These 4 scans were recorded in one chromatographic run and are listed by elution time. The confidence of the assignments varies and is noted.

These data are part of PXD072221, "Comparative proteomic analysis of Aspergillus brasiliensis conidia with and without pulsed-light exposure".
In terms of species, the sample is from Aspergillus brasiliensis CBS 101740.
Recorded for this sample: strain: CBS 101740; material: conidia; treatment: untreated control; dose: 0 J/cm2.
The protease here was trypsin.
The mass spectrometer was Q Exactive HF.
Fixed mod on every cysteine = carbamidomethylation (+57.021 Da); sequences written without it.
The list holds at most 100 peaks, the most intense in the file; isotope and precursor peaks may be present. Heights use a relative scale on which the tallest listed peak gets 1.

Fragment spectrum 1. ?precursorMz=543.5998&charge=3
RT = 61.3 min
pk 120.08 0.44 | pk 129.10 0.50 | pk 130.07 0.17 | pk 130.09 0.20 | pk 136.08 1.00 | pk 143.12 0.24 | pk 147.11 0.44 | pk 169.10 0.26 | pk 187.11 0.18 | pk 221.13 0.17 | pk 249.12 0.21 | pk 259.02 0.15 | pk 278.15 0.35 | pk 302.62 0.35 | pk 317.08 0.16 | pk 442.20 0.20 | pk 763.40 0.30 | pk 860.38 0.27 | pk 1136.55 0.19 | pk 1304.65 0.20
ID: not identified

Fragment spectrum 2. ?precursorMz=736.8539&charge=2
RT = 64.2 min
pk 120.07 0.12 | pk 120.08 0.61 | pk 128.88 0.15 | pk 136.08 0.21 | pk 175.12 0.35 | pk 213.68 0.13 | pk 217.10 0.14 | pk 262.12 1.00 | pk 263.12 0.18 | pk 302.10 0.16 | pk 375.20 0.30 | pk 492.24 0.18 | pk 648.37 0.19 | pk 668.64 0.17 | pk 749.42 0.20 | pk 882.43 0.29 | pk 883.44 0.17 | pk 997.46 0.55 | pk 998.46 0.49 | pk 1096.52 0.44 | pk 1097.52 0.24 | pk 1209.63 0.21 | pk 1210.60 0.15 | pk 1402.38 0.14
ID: unassigned

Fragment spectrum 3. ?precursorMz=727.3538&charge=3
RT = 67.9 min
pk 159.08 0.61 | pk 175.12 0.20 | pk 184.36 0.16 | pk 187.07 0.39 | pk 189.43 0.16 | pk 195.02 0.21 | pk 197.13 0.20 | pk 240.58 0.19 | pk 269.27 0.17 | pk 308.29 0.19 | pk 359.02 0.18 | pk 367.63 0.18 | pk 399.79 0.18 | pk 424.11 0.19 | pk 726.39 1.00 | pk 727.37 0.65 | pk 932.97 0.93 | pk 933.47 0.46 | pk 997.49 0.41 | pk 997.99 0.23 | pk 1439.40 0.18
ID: unassigned

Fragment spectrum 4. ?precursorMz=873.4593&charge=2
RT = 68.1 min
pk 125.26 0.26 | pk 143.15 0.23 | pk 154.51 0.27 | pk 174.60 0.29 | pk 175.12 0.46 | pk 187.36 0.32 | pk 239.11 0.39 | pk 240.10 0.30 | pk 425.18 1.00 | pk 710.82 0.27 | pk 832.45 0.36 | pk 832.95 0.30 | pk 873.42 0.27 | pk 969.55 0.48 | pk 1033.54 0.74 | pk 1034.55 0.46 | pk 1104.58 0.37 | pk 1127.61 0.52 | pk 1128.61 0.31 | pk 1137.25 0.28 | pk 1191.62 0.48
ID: no reliable match